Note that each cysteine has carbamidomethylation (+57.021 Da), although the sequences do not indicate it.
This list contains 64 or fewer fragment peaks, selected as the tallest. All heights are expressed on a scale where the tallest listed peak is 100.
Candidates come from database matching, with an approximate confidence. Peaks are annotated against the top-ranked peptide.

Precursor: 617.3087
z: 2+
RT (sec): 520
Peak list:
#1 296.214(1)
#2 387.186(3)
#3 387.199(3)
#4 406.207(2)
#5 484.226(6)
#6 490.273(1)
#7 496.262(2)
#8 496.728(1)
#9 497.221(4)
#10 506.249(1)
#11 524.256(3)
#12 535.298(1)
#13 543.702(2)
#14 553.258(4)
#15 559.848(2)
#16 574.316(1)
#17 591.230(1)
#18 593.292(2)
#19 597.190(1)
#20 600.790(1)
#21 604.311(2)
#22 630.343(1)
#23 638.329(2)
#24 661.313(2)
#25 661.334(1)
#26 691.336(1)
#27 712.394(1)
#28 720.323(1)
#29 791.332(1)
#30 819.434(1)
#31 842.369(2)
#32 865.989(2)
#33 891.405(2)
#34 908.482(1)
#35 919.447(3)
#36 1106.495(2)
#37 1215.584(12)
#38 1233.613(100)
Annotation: {"y3+": 387.199, "y8++": 496.728, "y4-H2O+": 506.249, "y4+": 524.256, "y9++": 553.258, "y5+": 661.313, "prec+": 1233.613}
ID: KLAMEHHPDR
ID confidence: 0.90
Could also be: none
Monoisotopic mass: 1232.6084 Da
Precursor mass error: -4.5 ppm
Explained intensity: 64%
Bonds covered: 5 of 9
Protein's organism: Caulobacter vibrioides

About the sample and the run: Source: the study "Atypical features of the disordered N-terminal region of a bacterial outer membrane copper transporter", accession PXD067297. Organism: Caulobacter vibrioides NA1000. Sample conditions: strain: NA1000; medium: PYE. Cleavage enzyme: trypsin. Note that the instrument was timsTOF Pro.